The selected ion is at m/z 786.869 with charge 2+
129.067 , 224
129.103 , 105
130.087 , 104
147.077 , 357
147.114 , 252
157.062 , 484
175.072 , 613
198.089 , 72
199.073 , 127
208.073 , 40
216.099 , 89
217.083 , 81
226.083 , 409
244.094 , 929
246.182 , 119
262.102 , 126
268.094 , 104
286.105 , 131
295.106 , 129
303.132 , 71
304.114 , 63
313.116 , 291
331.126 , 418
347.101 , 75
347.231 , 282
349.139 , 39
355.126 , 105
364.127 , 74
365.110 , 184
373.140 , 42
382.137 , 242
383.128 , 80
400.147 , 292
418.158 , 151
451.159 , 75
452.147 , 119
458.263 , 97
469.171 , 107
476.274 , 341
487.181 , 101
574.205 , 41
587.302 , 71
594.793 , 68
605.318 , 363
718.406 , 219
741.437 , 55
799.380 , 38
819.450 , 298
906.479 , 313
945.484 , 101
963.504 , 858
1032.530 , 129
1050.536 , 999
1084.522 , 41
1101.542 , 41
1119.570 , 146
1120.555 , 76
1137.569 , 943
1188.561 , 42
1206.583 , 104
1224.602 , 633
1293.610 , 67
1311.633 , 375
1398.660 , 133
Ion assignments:
147.11 y(1) +K
246.18 y(2) +V
347.23 y(3) +T
476.27 y(4) +E
605.32 y(5) +E
718.41 y(6) +L
819.45 y(7) +T
906.48 y(8) +S
963.50 y(9) +G
1050.54 y(10) +S
1137.57 y(11) +S
1224.60 y(12) +S
1311.63 y(13) +S
1398.66 y(14) +S
175.07 b(2) +SS
262.10 b(3) +S
349.14 b(4) +S
129.10 y(1)-H2O
130.09 y(1)-NH3
458.26 y(4)-H2O
587.30 y(5)-H2O
1032.53 y(10)-H2O
1206.58 y(12)-H2O
157.06 b(2)-H2O
244.09 b(3)-H2O
331.13 b(4)-H2O
418.16 b(5)-H2O
147.08 a(2)
Leading candidate: SSSSSSSGSTLEETVK [near certain]
Modified residues: none
Molecular formula: C61H105N17O31
Precursor neutral mass: 1571.723 Da
Peptide ends: one end was not made by the enzyme
Residues whose order the peaks leave open: none

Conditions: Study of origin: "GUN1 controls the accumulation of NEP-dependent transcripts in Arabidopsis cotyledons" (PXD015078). The sample was prepared from Arabidopsis thaliana. The sample: strain: Col-0; genotype: wild type; material: seedlings (cotyledons); treatment: none (no lincomycin); time: 6 days after sowing; extract: soluble protein fraction. The proteins had been digested by trypsin. Instrument used: Q Exactive.